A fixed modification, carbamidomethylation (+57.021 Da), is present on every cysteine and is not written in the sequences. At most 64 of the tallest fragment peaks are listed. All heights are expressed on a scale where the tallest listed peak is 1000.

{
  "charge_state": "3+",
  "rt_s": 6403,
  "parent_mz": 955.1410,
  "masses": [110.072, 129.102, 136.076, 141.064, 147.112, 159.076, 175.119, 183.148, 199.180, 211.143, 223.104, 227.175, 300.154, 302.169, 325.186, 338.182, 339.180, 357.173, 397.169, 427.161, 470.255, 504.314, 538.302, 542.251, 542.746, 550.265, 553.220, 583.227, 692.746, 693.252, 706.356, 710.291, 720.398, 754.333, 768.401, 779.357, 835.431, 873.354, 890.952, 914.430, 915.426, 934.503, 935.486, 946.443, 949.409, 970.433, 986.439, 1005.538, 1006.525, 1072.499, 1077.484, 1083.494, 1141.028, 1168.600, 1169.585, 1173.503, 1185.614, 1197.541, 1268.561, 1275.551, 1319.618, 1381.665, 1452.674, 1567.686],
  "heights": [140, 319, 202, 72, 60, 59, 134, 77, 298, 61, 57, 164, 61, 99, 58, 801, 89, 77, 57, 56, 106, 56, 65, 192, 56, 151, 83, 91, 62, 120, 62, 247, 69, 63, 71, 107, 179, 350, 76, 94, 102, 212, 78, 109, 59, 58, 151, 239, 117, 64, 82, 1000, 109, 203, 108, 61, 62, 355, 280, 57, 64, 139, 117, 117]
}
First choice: IIENLHDVAYKN[Deamidated]ALANPLYCPDYR, medium
Fragment assignments:
ion	m/z
imm. H	110.072
imm. Y	136.076
y1	175.119
int. PL-CO	183.148
a2	199.180
int. PL	211.143
b2	227.175
int. N[Deamidated]AL	300.154
int. NPL	325.186
y2	338.182
int. IEN	357.173
b4	470.255
y8(2+)	542.251
y4	550.265
b12(2+)	706.356
y5	710.291
b6	720.398
b7	835.431
y6	873.354
b16(2+)	890.952
b8	934.503
y7	986.439
b9	1005.538
y18(2+)	1072.499
y8	1083.494
y19(2+)	1141.028
b10	1168.600
y9	1197.541
y10	1268.561
y11	1381.665
y12	1452.674

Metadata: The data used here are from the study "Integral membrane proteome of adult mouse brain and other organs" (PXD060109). Species sampled: Mus musculus. Enzyme: trypsin.